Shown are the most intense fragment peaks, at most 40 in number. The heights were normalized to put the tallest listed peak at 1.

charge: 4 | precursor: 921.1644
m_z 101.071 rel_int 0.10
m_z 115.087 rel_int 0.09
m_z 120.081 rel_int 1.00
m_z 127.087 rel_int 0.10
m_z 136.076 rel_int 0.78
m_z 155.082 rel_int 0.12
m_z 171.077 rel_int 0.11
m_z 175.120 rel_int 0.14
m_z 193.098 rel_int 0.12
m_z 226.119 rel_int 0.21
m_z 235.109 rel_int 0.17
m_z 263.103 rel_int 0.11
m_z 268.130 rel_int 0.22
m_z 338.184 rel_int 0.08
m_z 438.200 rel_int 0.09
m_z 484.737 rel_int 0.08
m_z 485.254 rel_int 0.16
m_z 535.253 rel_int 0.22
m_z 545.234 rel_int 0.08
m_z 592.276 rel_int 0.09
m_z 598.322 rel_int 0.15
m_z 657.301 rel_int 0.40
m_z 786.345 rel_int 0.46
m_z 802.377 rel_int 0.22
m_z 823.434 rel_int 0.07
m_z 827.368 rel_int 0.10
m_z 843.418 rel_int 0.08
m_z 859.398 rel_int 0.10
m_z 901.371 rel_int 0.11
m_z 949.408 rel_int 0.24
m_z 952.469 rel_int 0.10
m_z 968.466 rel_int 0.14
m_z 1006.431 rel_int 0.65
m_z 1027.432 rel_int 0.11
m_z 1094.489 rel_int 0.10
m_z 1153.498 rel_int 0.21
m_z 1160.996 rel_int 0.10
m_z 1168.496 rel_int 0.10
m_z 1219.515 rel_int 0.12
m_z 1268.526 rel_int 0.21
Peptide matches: {"GSQGSQGPAGPP(+15.99)GPP(+15.99)GPP(+15.99)GPPGP(+15.99)SGGGYDFGYEGDFYR": "15%", "GSQGSQGPAGP(+15.99)PGPP(+15.99)GPP(+15.99)GPP(+15.99)GPSGGGYDFGYEGDFYR": "15%"}
Measured neutral mass: 3680.628 Da
Labelled peaks, assuming the first: 101.071 [imm Q], 120.081 [imm F], 127.087 [GP-CO internal], 136.076 [imm Y], 155.082 [GP internal], 171.077 [P(+15.99)G internal], 175.120 [y1], 226.119 [GPA internal], 235.109 [DF-CO internal], 263.103 [DF internal], 268.130 [GPP(+15.99) internal], 338.184 [y2], 438.200 [P(+15.99)GPP(+15.99)G internal], 485.254 [y3], 535.253 [PP(+15.99)GPP(+15.99)G internal], 545.234 [b6], 657.301 [y5], 786.345 [y6], 827.368 [b10], 949.408 [y7], 1006.431 [y8], 1027.432 [y19^2], 1094.489 [b13], 1153.498 [y9], 1160.996 [y22^2], 1268.526 [y10]

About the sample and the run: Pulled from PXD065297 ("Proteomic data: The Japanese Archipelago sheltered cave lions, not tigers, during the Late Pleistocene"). The sample: organism: Panthera tigris; material: bone; setting: modern museum specimen; extract: ammonium bicarbonate extraction, trypsin digestion. The digest was prepared with trypsin. The fragmentation method was HCD, and the measurements were made on Orbitrap Exploris 480.